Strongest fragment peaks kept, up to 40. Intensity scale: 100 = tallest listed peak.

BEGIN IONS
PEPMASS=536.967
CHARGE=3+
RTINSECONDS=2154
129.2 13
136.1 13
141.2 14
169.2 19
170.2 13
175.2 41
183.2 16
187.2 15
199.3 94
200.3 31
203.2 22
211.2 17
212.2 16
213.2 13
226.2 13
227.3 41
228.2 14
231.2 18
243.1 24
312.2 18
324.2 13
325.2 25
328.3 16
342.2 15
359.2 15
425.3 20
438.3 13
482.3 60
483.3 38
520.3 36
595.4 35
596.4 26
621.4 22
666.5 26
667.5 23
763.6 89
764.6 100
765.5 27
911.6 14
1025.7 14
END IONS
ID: LLTEQNFPAIGIHR
How sure: near certain
Molecular formula: C73H117N21O20
Cleavages seen: 10 of 13
Source protein: RNA helicase (LOC552515, A0A7M7RBS2)
Precursor neutral mass: 1607.879 Da
Residues whose order the peaks leave open: E4-Q5, N6-F7
Fragment ions:
y1 175.2
y2 312.2
y3 425.3
y4 482.3
y5 595.4
y6 666.5
y7 763.6
y9+++ 342.2
b2 227.3
b3 328.3
a2 199.3

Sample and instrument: The specimen is from Apis mellifera. The sample: material: hemocytes; extract: cell-surface tryptic shaving peptides. Peptides were generated by digestion with trypsin. Run on Orbitrap Exploris 240, fragmented with HCD. Fragment m/z values are accurate only to about 0.5.